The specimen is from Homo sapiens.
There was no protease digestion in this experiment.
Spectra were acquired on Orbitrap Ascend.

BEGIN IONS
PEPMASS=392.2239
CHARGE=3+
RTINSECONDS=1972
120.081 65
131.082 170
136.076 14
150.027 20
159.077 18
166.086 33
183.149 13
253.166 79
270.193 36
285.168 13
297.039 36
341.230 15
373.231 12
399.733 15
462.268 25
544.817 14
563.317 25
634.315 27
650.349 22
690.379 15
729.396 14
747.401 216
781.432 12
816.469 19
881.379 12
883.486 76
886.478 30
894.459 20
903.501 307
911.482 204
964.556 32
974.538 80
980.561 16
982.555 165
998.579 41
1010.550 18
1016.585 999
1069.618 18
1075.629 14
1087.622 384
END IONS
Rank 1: SALRPSTSRSL - very high, 99%
Modifications: none
Elemental formula: C48H87N17O17
Calculated mass: 1173.6466 Da
Precursor error: +2.8 ppm
Intensity explained: 69%
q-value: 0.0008
Organism: Homo sapiens
Assignments: [(131.082, "a2"), (159.077, "b2"), (270.193, "int(LR)"), (341.230, "int(ALR)"), (462.268, "y4"), (563.317, "y5"), (650.349, "y6"), (729.396, "y7-18"), (747.401, "y7"), (886.478, "y8-17"), (903.501, "y8"), (998.579, "y9-18"), (1016.585, "y9"), (1069.618, "y10-18"), (1087.622, "y10")]